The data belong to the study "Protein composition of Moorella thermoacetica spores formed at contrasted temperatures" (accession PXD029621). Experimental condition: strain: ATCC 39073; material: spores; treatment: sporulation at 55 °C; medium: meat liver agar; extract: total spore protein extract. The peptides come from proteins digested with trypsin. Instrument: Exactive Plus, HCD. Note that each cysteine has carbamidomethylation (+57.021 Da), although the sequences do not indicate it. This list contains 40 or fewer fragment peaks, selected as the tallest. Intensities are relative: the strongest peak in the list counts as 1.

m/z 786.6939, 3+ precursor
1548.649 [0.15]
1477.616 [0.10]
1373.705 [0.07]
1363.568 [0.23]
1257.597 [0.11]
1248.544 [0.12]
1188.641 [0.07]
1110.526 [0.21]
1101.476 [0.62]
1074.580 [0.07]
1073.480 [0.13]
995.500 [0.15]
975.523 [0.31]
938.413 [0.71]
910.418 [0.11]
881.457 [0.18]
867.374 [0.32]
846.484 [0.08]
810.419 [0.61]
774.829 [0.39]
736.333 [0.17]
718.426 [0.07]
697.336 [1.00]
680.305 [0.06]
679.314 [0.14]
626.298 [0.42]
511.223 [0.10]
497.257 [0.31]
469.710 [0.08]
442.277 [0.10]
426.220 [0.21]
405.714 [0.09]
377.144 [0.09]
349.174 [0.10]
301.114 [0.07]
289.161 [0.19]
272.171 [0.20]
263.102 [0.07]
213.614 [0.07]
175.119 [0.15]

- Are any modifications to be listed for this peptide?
  Yes, specifically cyclisation to pyroglutamate on the N-terminus.

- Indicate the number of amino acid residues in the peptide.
  Number of residues: 22.

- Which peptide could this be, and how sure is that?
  {"[Gln->pyro-Glu]-QENRPAGMAYFDNALAEAHGGR": 0.99}

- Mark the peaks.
  y1 175.12, y3 289.16, y4 426.22, y4^2+ 213.61, y5 497.26, y6 626.30, y7 697.34, y7^2+ 349.17, y8 810.42, y8^2+ 405.71, y9 881.46, y10 995.50, y11 1110.53, y12 1257.60, b4 511.22, b6 679.31, b7 736.33, b8 867.37, b9 938.41, b9^2+ 469.71, b10 1101.48, b11 1248.54, b12 1363.57, b13 1477.62, b14 1548.65, b14^2+ 774.83, y7-NH3 680.31, a9 910.42, a10 1073.48, int FD 263.10, int DNA 301.11, int FDN 377.14

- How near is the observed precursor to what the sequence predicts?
  Calculated m/z: 786.6942; error: -0.4 ppm.

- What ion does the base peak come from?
  m/z 697.336 represents y7, namely the last 7 residues (AEAHGGR), charge 1+.